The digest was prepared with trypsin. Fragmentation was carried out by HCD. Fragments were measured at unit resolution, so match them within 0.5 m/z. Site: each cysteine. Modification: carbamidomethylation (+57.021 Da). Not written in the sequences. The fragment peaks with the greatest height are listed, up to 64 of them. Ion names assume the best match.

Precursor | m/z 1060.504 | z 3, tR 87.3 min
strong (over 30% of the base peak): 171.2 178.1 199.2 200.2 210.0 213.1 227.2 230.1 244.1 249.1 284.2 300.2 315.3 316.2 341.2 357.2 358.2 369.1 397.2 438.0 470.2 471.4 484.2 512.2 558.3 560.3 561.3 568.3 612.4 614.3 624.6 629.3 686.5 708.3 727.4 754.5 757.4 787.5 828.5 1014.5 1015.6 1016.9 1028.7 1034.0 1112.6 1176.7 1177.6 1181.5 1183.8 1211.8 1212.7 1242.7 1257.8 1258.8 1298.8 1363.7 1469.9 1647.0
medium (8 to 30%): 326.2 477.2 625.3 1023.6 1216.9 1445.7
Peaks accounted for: y5 477.2, y6 +M[Oxidation] 624.6, y11 1176.7, b2 +KD 244.1, b3 +P 341.2, b3^2 171.2, b4 +E 470.2, b7 +GLF 787.5, b9 +LQ 1028.7, b11 +DN 1257.8, b13 +IV 1469.9, b21^2 1181.5, y11 isotope 1177.6, b11 isotope 1258.8
Sequence: KDPEGLFLQDNIVAEFSVDENGHM[Oxidation]SATAK isolated at M+1 (very low)
Neutral mass: 3178.490 Da (M+1 peak)